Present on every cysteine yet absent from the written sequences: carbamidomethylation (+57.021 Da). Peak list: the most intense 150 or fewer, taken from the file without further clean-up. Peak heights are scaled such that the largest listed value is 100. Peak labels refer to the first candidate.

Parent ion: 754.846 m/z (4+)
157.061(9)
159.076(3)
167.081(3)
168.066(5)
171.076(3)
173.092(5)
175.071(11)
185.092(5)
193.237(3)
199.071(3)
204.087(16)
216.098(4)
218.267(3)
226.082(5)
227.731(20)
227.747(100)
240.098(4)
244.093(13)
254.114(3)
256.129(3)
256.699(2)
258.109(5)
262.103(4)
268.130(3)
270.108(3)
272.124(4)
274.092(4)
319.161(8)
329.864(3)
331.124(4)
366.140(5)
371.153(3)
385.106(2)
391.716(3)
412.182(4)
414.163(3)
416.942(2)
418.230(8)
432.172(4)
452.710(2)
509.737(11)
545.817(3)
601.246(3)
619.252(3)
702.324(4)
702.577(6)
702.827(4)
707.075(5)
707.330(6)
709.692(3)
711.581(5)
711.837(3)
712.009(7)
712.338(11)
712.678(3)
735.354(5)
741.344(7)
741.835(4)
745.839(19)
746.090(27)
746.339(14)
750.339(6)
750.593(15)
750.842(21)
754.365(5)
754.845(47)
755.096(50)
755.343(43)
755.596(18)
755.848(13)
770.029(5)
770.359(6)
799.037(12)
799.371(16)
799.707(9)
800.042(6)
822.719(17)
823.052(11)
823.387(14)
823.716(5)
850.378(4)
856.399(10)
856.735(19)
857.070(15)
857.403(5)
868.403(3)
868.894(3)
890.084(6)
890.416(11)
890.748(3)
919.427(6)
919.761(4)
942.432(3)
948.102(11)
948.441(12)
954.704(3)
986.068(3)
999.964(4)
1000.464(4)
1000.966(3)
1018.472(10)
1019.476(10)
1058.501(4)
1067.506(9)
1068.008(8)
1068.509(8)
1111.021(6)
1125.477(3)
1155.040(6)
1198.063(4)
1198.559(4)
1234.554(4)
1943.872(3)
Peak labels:
- 319.16: y3
- 418.23: y4
- 735.35: y7
- 850.38: y8
- 1018.47: y10
- 509.74: y10++
- 1234.55: y12
- 750.34: y15++
- 868.40: y17++
- 1067.51: y21++
- 712.01: y21+++
- 1111.02: y22++
- 770.03: y23+++
- 1198.06: y24++
- 799.04: y24+++
- 822.72: y25+++
- 856.40: y26+++
- 890.08: y27+++
- 948.10: y29+++
- 175.07: b2
- 262.10: b3
- 999.96: b21++
- 1058.50: y21-H2O++
- 157.06: b2-H2O
- 244.09: b3-H2O
- 331.12: b4-H2O
- 432.17: b5-H2O
- 750.59: prec-NH3++++
- 754.85: prec++++
- 254.11: SSP-H2O internal
- 272.12: SSP internal
- 371.15: PADS internal
- 601.25: PADSTE internal
- 712.34: y21+++ 13C
- 712.68: y21+++ 13C2
- 750.84: prec-NH3++++ 13C
- 755.10: prec++++ 13C
- 755.34: prec++++ 13C2
- 755.60: prec++++ 13C3
- 770.36: y23+++ 13C
- 799.37: y24+++ 13C
- 799.71: y24+++ 13C2
- 800.04: y24+++ 13C3
- 823.05: y25+++ 13C
- 823.39: y25+++ 13C2
- 823.72: y25+++ 13C3
- 856.74: y26+++ 13C
- 857.07: y26+++ 13C2
- 857.40: y26+++ 13C3
- 890.42: y27+++ 13C
- 890.75: y27+++ 13C2
- 948.44: y29+++ 13C
- 1000.46: b21++ 13C
- 1000.97: b21++ 13C2
- 1019.48: y10 13C
- 1068.01: y21++ 13C
- 1068.51: y21++ 13C2
- 1198.56: y24++ 13C
Peptide: SSSSTTASSSPSTIVHGAHSEPADSTEVGDK [high, 99%]
Modifications: none | Formula: C121H194N36O54 | Share of listed intensity explained: 60% | Backbone bonds with an ion: 17 of 30 | Neutral mass: 3015.355 Da

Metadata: The digestion used trypsin. Frag. method: HCD.